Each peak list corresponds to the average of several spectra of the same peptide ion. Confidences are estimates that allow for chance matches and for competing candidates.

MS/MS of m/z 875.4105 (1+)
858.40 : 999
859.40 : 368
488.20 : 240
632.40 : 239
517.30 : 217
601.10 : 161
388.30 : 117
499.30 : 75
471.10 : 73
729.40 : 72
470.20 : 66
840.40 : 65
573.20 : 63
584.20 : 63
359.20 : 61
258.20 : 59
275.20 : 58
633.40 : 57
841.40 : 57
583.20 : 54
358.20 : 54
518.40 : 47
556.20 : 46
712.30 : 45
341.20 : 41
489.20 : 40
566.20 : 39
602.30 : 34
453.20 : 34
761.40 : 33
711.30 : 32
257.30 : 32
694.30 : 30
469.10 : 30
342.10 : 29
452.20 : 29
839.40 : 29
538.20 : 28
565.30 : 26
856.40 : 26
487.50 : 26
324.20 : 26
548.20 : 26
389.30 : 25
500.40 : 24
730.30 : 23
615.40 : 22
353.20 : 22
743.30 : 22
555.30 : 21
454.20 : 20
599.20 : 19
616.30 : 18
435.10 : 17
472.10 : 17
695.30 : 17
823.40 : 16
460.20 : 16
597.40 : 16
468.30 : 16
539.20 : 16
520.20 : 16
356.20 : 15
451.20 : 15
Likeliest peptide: NEDEIQK, 0.99
Theoretical neutral mass: 874.4032 Da
Residues the ladder does not order: N1-E2, Q6-K7
Interpreted peaks: 388.30 (y3 +IQK), 517.30 (y4 +E), 632.40 (y5 +D), 488.20 (b4), 601.10 (b5 +I), 858.40 (prec-NH3), 389.30 (y3 13C), 489.20 (b4 13C), 518.40 (y4 13C), 633.40 (y5 13C)

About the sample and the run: Sample origin: Escherichia coli. Fragment ions were generated by CID. Fragments were measured at unit resolution, so match them within 0.5 m/z.